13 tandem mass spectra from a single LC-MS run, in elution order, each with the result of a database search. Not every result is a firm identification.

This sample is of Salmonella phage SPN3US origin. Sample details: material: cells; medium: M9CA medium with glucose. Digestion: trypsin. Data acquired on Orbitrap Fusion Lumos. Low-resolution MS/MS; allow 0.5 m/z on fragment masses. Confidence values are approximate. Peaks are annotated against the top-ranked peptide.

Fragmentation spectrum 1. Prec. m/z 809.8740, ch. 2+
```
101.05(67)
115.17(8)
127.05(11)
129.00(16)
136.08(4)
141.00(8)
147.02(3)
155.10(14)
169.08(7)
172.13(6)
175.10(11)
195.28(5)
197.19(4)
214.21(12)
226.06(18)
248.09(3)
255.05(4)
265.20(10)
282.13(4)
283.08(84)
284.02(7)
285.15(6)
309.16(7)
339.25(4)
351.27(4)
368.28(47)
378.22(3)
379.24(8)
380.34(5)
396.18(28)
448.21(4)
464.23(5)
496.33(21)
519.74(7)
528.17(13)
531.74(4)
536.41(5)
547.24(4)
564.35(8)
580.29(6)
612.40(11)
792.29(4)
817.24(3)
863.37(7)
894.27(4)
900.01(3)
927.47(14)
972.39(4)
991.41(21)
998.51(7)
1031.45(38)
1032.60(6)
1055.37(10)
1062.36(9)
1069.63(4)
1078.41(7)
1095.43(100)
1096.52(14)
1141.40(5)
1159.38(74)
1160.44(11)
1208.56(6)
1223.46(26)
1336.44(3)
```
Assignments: y1 (175.10); y8 (1055.37); y8^2 (528.17); y10 (1223.46); y10^2 (612.40); y11 (1336.44); b2 (155.10); b3 (283.08); b4 (396.18); b6 (564.35); b3-H2O (265.20); b4-H2O (378.22); b4-NH3 (379.24); b6-NH3 (547.24); a2 (127.05); a3 (255.05); a4 (368.28); a6 (536.41)
Assignment: GPQLPAPNM[+15.9949]LM[+31.9898]MDR (less likely, 20%) / GPQLPAPNM[+15.9949]LMM[+31.9898]DR (less likely, 15%) / GPQLPAPNMLM[+15.9949]M[+31.9898]DR (less likely, 5%)
Too few site-determining ions to place the modification firmly.

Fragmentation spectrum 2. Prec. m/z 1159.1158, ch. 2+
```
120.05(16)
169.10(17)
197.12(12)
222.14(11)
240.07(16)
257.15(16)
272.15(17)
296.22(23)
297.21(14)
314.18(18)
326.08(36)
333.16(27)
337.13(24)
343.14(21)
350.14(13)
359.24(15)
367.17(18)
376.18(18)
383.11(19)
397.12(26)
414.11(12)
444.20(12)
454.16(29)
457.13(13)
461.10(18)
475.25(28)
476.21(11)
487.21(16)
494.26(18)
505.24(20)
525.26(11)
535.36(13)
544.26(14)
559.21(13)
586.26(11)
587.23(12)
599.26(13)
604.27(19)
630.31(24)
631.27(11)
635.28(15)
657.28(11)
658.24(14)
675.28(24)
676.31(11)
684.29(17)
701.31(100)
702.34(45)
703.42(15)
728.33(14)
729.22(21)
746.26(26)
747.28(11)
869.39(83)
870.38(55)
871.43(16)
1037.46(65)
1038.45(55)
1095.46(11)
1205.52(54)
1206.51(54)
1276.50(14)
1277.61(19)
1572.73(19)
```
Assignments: y3 (376.18); y4 (475.25); y6 (701.31); y8 (869.39); y10 (1037.46); y12 (1205.52); y13 (1276.50); b3 (333.16); b4 (461.10); b6 (675.28); b7 (746.26); y4-H2O (457.13); y6-NH3 (684.29); b4-NH3 (444.20); b6-H2O (657.28); b6-NH3 (658.24); b7-H2O (728.33); b7-NH3 (729.22); b11-NH3 (1095.46); y5-H2O or b5-H2O (586.26); b5-NH3 or y5-NH3 (587.23); y5 or b5 (604.27); y4 M+1 (476.21); b6 M+1 (676.31); y6 M+1 (702.34); b7 M+1 (747.28); y8 M+1 (870.38)
Assignment: FGQQE[+14.0157]AAPVVAPAPAPAPEVQTK (highly likely, 90%)
Elemental formula: C105H165N27O32 | Calculated mass: 2316.2114 Da

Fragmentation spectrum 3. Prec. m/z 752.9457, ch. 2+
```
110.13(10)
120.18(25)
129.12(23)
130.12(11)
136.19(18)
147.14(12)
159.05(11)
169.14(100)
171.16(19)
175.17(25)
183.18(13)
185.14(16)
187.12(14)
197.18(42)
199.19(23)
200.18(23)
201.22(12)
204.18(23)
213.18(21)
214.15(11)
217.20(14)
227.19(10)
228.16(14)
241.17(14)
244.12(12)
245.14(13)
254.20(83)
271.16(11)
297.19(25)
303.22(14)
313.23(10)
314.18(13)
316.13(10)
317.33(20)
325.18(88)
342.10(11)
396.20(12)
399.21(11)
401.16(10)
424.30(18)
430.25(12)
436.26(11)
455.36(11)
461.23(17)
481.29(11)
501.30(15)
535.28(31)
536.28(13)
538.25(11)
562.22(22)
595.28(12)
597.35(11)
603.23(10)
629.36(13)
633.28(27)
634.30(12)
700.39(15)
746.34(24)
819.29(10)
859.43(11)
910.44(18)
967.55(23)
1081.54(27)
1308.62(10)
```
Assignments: y1 (147.14); y2 (204.18); y3 (317.33); y4 (430.25); y5 (501.30); y6 (629.36); y7 (700.39); y10 (967.55); y11 (1081.54); b2 (197.18); b3 (254.20); b4 (325.18); b5 (424.30); b6 (538.25); b7 (595.28); y1-H2O (129.12); y2-NH3 (187.12); b10-NH3 (859.43); a2 (169.14); a4 (297.19); a5 (396.20)
Assignment: [+26.0157]-AVGAVNGPIAQAILGK (highly likely, 90%)
Calculated mass: 1503.8773 Da

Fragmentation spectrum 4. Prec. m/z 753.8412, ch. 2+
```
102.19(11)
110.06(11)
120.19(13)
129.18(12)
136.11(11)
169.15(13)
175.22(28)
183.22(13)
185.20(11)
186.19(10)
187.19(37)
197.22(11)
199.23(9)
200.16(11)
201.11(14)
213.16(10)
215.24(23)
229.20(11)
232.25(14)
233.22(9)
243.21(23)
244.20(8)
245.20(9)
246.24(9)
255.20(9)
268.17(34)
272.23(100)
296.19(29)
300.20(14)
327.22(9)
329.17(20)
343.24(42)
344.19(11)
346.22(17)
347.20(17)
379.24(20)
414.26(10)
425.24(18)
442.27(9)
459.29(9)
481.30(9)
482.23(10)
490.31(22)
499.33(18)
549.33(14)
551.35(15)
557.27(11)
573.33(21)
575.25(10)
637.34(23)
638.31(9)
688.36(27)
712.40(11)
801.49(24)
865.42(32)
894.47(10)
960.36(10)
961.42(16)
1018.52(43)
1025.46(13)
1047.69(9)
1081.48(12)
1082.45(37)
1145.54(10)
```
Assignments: y1 (175.22); y2 (272.23); y3 (343.24); y4 (490.31); y5 (637.34); y7 (865.42); y8 (1025.46); y9 (1082.45); b2 (183.22); b3 (296.19); b4 (425.24); b5 (482.23); y2-NH3 (255.20); a3 (268.17); immonium F (120.19); y5 M+1 (638.31)
Assignment: [-18.0106]-EAIEGC[+57.0215]LDM[+15.9949]FAPR (more likely than not, 70%)

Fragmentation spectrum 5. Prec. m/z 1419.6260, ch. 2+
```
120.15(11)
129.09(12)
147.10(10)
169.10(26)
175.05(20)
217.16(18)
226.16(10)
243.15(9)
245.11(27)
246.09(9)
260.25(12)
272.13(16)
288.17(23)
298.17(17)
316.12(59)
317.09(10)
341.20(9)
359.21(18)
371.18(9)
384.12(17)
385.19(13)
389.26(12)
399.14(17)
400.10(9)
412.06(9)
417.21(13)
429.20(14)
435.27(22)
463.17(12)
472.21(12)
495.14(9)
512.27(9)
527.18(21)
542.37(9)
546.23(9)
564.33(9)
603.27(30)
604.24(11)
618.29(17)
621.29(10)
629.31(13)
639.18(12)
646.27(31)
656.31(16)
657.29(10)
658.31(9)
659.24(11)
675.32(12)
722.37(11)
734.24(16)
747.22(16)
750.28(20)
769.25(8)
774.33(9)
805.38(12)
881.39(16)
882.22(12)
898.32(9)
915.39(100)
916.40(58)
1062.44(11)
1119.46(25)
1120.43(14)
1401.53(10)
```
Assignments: y1 (147.10); y2 (260.25); y3 (389.26); y5 (618.29); y6 (747.22); y8 (915.39); y9 (1062.44); y10 (1119.46); b2 (245.11); b3 (316.12); b4 (463.17); b5 (564.33); b6 (621.29); b7 (750.28); b8 (881.39); y1-H2O (129.09); y2-NH3 (243.15); y3-H2O (371.18); y8-NH3 (898.32); b3-H2O (298.17); b5-H2O (546.23); b6-H2O (603.27); a2 (217.16); a3 (288.17); a4 (435.27); a7 (722.37); b6-H2O M+1 (604.24); b8 M+1 (882.22); y8 M+1 (916.40); y10 M+1 (1120.43)
Assignment: FPAFTGEMPNGDQYYGFPAENDELK as its M+1 isotope (highly likely, 90%) / FPAFTGEMPN[+0.9840]GDQYYGFPAENDELK (less likely, 10%)
Either deamidation, or the instrument picked a heavier isotope.
Elemental formula: C129H177N29O42S | Calculated mass: 2836.2327 Da

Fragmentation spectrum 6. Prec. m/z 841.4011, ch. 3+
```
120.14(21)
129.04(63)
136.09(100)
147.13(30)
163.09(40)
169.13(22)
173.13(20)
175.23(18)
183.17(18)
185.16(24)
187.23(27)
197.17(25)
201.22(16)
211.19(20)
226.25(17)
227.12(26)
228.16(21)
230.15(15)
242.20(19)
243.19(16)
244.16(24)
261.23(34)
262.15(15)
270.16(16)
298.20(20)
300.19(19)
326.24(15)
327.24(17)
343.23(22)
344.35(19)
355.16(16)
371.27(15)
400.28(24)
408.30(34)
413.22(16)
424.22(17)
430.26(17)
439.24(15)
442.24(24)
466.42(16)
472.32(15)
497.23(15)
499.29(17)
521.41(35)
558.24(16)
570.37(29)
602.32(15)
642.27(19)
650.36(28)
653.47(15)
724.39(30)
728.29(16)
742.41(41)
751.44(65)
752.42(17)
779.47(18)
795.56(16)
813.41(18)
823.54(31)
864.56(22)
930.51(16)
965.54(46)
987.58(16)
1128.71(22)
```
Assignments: y1 (147.13); y2 (261.23); y3 (408.30); y4 (521.41); y5 (650.36); y6 (751.44); y7 (864.56); y8 (965.54); y9 (1128.71); b2 (242.20); b3 (371.27); b4 (472.32); b8^2 (430.26); b9 (987.58); b13^2 (779.47); y2-NH3 (244.16); y13-H2O^2 (823.54); a3 (343.23); immonium F (120.14); immonium Y (136.09); y6 M+1 (752.42)
Assignment: LKETTNN[+0.9840]GQEDYYTITELFNK (more likely than not, 75%) / LKETTN[+0.9840]NGQEDYYTITELFNK (less likely, 15%) / LKETTNNGQ[+0.9840]EDYYTITELFNK (less likely, 5%)
Too few site-determining ions to place the modification firmly.

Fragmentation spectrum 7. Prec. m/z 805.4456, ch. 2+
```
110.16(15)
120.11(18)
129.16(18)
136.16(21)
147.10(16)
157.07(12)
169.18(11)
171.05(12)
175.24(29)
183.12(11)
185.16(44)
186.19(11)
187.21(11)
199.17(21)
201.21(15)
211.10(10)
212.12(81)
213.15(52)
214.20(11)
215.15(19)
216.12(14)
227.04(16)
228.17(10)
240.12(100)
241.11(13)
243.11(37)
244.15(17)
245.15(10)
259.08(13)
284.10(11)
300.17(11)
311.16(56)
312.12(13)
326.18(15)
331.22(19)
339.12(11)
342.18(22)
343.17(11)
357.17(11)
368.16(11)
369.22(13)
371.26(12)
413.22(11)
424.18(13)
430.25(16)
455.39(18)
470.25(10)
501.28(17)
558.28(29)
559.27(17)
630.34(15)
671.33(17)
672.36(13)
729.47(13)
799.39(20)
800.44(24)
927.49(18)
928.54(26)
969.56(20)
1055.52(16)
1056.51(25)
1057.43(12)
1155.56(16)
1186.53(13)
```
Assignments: y1 (147.10); y3 (331.22); y4 (430.25); y5 (501.28); y6 (630.34); y7 (729.47); y8 (800.44); y9 (928.54); y11 (1186.53); b2 (240.12); b3 (311.16); b4 (424.18); y1-H2O (129.16); y4-NH3 (413.22); a2 (212.12)
Assignment: [+26.0157]-NVALEEQAVEAVLAK (highly likely, 90%)
Calculated mass: 1608.8723 Da

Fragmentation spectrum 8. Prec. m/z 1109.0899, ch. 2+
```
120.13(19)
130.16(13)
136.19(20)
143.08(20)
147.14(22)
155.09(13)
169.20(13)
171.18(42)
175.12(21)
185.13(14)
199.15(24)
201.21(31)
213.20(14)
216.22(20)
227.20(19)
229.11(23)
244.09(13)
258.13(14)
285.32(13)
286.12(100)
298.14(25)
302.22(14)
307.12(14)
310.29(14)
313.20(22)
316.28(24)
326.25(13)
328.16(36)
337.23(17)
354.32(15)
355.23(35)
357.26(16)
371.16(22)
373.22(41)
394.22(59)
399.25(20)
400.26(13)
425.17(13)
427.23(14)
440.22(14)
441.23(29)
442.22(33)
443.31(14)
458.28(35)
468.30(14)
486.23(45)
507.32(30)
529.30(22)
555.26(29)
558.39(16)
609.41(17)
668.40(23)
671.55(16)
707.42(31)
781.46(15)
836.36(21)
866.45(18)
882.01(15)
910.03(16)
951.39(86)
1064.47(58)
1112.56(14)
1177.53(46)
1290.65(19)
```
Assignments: y1 (147.14); y2 (337.23); y3 (394.22); y4 (507.32); y6 (707.42); y7 (836.36); y8 (951.39); y9 (1064.47); y10 (1177.53); y11 (1290.65); y15^2 (866.45); y16^2 (910.03); b2 (171.18); b3 (286.12); b4 (399.25); b5 (486.23); y1-NH3 (130.16); b5-H2O (468.30); b8-NH3 (781.46); a2 (143.08); a3 (258.13); a4 (371.16); a5 (458.28); a6 (555.26)
Assignment: GLDLSPTNELLIDESLIGW[+3.9949]K (highly likely, 90%)
Elemental formula: C99H161N23O34 | Calculated mass: 2216.1576 Da

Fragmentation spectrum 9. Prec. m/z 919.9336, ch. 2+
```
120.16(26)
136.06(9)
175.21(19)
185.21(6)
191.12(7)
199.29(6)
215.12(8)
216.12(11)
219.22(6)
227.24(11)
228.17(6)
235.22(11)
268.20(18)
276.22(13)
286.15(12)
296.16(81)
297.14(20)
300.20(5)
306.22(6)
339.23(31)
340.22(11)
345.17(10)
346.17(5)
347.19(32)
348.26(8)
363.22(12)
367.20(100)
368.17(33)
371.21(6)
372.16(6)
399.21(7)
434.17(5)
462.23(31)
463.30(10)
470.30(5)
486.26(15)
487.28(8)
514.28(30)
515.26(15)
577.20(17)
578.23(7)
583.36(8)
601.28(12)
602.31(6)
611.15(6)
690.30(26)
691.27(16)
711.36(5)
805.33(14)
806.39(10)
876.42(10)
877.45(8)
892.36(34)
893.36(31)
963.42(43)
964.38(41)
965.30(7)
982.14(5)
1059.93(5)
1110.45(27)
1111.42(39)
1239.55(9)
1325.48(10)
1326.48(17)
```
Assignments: y1 (175.21); y2 (276.22); y3 (347.19); y4 (462.23); y5 (577.20); y6 (690.30); y7 (805.33); y8 (892.36); y9 (963.42); y10 (1110.45); y12 (1325.48); b3 (296.16); b4 (367.20); b5 (514.28); b6 (601.28); b8 (876.42); b6-H2O (583.36); b7-H2O (711.36); a3 (268.20); a4 (339.23); a5 (486.26); immonium F (120.16); b4 M+1 (368.17); y4 M+1 (463.30); y5 M+1 (578.23); b6 M+1 (602.31)
Assignment: [-18.0106]-ELAAFSQFASDLDDATR (more likely than not, 75%)

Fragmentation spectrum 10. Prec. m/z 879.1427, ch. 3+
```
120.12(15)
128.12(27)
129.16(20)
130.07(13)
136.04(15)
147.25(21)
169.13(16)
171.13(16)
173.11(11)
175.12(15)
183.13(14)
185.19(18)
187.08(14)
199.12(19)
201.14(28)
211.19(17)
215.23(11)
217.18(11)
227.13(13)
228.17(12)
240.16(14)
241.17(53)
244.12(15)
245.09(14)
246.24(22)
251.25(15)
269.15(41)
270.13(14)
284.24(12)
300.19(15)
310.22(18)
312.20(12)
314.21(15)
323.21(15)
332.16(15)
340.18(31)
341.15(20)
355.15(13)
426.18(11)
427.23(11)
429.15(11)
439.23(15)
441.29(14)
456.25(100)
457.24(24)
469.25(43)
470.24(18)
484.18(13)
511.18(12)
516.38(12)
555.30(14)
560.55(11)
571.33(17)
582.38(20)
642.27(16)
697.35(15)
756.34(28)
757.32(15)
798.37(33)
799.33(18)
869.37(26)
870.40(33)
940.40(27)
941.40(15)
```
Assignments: y2 (246.24); y4 (456.25); y5 (571.33); y6 (642.27); y7 (756.34); y8 (869.37); b2 (269.15); b3 (340.18); b4 (469.25); b5 (582.38); b6 (697.35); b7 (798.37); y4-NH3 (439.23); a1 (128.12); a2 (241.17); a3 (312.20); b18^2 or y9 (940.40); y4 M+1 (457.24); b4 M+1 (470.24); y7 M+1 (757.32); b7 M+1 (799.33)
Assignment: [+42.0106]-LIAELDTPAATLSEDLALNADPLVK (highly likely, 90%)
Elemental formula: C117H195N27O41 | Calculated mass: 2634.4004 Da

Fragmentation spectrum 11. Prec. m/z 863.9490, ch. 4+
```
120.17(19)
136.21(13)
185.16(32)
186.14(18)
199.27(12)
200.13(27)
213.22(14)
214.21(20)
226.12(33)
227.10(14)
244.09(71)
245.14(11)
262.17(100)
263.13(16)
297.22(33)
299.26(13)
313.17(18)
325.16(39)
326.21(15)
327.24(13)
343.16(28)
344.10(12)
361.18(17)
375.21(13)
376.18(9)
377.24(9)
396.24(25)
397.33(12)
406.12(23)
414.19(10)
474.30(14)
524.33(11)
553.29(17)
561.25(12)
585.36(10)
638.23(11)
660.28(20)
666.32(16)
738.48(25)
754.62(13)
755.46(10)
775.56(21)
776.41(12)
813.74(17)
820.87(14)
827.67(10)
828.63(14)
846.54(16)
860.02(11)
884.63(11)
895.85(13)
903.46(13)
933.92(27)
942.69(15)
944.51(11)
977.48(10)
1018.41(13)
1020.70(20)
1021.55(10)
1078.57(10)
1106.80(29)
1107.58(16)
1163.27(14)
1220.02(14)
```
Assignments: y2 (262.17); y3 (377.24); y5 (561.25); y6 (660.28); y8 (903.46); y9 (1018.41); y17^2 (977.48); y18^2 (1020.70); y20^2 (1106.80); y21^2 (1163.27); y22^3 (813.74); b2 (244.09); b3 (343.16); b4 (414.19); b2-H2O (226.12); b3-H2O (325.16); b4-H2O (396.24); immonium F (120.17)
Assignment: ENVAQLFNVLLGDSH[+57.0215]GLNIETLDKDVALDSR (more likely than not, 65%) / ENVAQLFNVLLGDSHGLNIE[+57.0215]TLDKDVALDSR (less likely, 5%)
Too few site-determining ions to place the modification firmly.

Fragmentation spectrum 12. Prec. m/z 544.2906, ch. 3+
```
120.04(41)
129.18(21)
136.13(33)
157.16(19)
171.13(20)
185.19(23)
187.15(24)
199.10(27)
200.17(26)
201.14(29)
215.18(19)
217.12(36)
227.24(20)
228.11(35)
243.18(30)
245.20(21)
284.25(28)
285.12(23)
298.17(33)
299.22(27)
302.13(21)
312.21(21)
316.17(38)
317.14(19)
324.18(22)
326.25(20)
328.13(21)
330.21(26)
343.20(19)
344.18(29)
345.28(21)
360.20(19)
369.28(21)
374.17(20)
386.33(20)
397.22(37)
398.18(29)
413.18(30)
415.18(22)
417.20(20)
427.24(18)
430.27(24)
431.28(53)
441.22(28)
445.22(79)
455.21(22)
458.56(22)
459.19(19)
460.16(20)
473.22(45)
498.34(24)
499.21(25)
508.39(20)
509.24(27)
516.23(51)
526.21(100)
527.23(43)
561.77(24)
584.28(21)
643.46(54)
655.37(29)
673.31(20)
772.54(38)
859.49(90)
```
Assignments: y4 (445.22); y6 (643.46); y7 (772.54); b2 (217.12); b3 (330.21); b4 (459.19); b6 (673.31); y1-H2O (129.18); b2-H2O (199.10); b3-H2O (312.21); b4-H2O (441.22); b5-H2O (584.28); b6-H2O (655.37); y8^2 or b8^2 (430.27); y8 or b8 (859.49)
Assignment: ESIEE[+14.0157]AVSEVVNALK (about even, 50%) / ESIE[+14.0157]EAVSEVVNALK (about even, 40%)
Too few site-determining ions to place the modification firmly.

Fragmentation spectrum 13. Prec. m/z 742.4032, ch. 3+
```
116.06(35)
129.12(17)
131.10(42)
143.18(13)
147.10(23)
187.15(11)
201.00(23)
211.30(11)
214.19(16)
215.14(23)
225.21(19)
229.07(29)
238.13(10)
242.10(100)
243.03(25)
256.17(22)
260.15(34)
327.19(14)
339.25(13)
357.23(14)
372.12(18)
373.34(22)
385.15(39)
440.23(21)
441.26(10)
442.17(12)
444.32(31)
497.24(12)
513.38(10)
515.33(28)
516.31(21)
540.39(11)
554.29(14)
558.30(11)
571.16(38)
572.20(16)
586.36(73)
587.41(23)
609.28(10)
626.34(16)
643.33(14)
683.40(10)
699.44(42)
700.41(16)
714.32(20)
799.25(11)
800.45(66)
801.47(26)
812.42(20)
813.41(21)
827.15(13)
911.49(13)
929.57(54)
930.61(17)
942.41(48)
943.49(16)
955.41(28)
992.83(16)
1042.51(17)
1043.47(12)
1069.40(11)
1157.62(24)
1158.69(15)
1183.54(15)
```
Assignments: y1 (147.10); y2 (260.15); y2^2 (131.10); y3 (373.34); y3^2 (187.15); y4 (444.32); y5 (515.33); y6 (586.36); y7 (699.44); y9 (929.57); y10 (1042.51); y11 (1157.62); y19^2 (992.83); b2 (242.10); b3 (339.25); b5 (497.24); b6 (626.34); b7 (683.40); b8 (812.42); b9 (955.41); b11 (1183.54); y1-H2O (129.12); y9-H2O (911.49); b6-NH3 (609.28); y8 or y15^2 (800.45); y6 M+1 (587.41); y7 M+1 (700.41); y9 M+1 (930.61); y10 M+1 (1043.47); y11 M+1 (1158.69)
Assignment: IQPSAEGEE[+14.0157]LDLETLAAALLK (about even, 60%) / IQPSAEGE[+14.0157]ELDLETLAAALLK (less likely, 30%)
Too few site-determining ions to place the modification firmly.